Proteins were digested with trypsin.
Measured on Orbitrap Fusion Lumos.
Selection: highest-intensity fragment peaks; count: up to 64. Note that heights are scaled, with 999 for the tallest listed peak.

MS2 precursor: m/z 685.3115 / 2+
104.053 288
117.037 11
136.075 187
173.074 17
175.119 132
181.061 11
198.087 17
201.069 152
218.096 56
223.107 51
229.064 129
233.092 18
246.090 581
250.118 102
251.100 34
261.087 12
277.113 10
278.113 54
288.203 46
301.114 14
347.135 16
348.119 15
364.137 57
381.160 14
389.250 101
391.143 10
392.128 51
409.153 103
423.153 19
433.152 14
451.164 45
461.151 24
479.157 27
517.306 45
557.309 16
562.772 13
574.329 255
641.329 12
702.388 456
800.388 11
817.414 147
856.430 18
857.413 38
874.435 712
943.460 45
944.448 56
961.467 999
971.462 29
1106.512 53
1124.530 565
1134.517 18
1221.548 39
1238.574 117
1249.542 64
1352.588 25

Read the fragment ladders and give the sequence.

For precursor m/z 685.3115 and charge 2+: neutral mass 1368.608 Da.

Take water plus a proton (19.018) as the start and read the y series from the C-terminus:
y1 175.119: +156.101 = R
y2 288.203: +113.084 = L/I
y3 389.250: +101.047 = T
y4 517.306: +128.056 = Q
y5 574.329: +57.023 = G
y6 702.388: +128.059 = Q
y7 817.414: +115.026 = D
y8 874.435: +57.021 = G
y9 961.467: +87.032 = S
y10 1124.530: +163.063 = Y
y11 1238.574: +114.044 = N
Spacing between the final y ion and MH+: 131.04 = M

Take a proton (1.007) as the start and read the b series from the N-terminus:
b2 246.090: +245.083 = maybe M + N; order not shown
b3 409.153: +163.063 = Y

Matched peptide: MNYSGDQGQTIR. Calculated mass: 1368.609 Da. Telling L from I takes more than these masses.

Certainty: almost certain, 99%
Fragment assignments:
* 961.467 = y9
* 874.435 = y8
* 246.090 = b2
* 1124.530 = y10
* 702.388 = y6
* 104.053 = imm. M
* 574.329 = y5
* 136.075 = imm. Y
* 817.414 = y7
* 175.119 = y1
* 229.064 = b2-NH3
* 1238.574 = y11
* 409.153 = b3
* 250.118 = int NY-CO
* 389.250 = y3
* 218.096 = a2
* 944.448 = y9-NH3
* 278.113 = int NY
* 1106.512 = y10-H2O
* 223.107 = int YS-CO
* 392.128 = b3-NH3
* 288.203 = y2
* 517.306 = y4
* 943.460 = y9-H2O
* 1221.548 = y11-NH3
* 857.413 = y8-NH3
* 251.100 = int YS
* 479.157 = b4-NH3
* 423.153 = int YSGD
* 233.092 = int YS-H2O
* 856.430 = y8-H2O
* 557.309 = y5-NH3
* 301.114 = int GDQ
* 381.160 = a3
* 562.772 = y10^2
* 800.388 = y7-NH3
* 391.143 = b3-H2O